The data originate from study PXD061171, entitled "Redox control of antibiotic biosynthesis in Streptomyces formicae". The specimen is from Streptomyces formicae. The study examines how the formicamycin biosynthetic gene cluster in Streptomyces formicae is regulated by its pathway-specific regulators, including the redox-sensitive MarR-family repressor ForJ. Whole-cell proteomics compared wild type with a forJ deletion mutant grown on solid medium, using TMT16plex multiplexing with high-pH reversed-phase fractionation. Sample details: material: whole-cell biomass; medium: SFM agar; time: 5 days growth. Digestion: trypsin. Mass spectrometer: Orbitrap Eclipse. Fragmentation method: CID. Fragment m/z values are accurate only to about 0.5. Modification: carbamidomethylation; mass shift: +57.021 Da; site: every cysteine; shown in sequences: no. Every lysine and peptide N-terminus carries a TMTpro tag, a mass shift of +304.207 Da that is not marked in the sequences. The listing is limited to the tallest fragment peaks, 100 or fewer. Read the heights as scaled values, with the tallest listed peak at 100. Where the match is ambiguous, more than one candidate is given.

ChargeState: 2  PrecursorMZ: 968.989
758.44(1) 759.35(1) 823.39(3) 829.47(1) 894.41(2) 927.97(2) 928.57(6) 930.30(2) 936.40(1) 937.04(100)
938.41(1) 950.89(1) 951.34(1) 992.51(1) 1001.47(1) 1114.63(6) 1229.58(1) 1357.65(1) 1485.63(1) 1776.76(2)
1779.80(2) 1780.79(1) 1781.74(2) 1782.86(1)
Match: M(ox)QQDLANAQEELAR
Assignment confidence: 0.90
Elemental formula: C73[13C]7H134N22[15N]2O29S
Calculated monoisotopic mass: 1935.9645 Da
Explained intensity: 7%
Bonds covered: 2 of 13
Matched peaks: b4+ = 823.39 | b5+ = 936.40 | y10+ = 1114.63